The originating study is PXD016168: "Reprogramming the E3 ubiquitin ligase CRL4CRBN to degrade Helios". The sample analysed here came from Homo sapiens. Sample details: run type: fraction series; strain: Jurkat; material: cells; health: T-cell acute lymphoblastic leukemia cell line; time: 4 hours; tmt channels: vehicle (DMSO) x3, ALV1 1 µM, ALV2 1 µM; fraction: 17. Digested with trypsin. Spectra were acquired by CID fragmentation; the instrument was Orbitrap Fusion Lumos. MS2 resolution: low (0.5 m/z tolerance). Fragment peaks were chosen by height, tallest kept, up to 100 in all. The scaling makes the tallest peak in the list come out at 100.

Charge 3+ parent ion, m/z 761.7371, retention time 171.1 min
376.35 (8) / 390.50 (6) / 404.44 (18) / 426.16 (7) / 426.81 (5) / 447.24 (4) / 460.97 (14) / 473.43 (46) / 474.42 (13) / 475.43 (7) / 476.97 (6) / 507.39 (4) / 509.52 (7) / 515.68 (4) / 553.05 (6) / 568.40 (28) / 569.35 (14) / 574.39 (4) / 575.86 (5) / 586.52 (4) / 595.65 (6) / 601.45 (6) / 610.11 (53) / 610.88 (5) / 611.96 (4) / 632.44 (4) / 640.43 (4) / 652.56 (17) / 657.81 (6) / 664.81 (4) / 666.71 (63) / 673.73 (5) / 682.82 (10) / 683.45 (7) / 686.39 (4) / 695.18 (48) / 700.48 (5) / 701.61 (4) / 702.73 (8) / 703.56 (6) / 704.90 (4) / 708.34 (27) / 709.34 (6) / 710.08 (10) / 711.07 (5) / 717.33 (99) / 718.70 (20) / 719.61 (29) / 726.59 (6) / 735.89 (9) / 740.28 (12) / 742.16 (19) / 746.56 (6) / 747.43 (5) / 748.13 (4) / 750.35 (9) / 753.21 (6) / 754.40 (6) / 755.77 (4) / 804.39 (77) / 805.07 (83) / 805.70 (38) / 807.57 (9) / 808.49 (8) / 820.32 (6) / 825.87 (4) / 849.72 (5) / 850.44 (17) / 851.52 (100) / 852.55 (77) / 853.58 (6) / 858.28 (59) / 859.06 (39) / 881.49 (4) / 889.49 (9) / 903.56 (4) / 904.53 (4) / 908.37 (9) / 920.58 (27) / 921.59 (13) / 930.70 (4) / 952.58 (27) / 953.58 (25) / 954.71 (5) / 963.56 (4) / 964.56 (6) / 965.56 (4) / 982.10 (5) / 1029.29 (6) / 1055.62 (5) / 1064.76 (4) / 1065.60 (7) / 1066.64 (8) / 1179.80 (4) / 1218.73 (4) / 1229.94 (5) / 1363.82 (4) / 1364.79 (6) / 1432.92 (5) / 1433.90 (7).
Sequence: (tmt)-REYEIPSNLTPADVFFR (0.99)
Mods: a TMT 6/10/11-plex tag on the N-terminus | Formula: C102[13C]4H160N25[15N]O30 | Intensity explained: 41% | Bonds covered: 9 of 16 | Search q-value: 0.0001 | Protein match: Nuclear pore complex protein Nup133 (NUP133, Q8WUM0) | Protein's organism: Homo sapiens | Precursor neutral mass: 2282.189 Da | Stretches of unproven order: R1-E4, P6-S7, P11-A12, F15-R17
Annotated peaks: 851.52 is y7, 717.33 is b10 2+, 666.71 is b9 2+, 858.28 is b13 2+, 610.11 is b8 2+, 568.40 is y4, 708.34 is b10-H2O 2+ or b10-NH3 2+, 952.58 is y8, 920.58 is b5, 404.44 is b4 2+, 569.35 is y4 iso1, 460.97 is b5 2+, 921.59 is b5 iso1, 682.82 is y12 2+, 908.37 is b14 2+, 807.57 is b4, 1065.60 is y9, 683.45 is y5, 476.97 is y8 2+, 1432.92 is b10, 1179.80 is y10, 903.56 is b5-NH3, 1363.82 is y12, 1218.73 is b8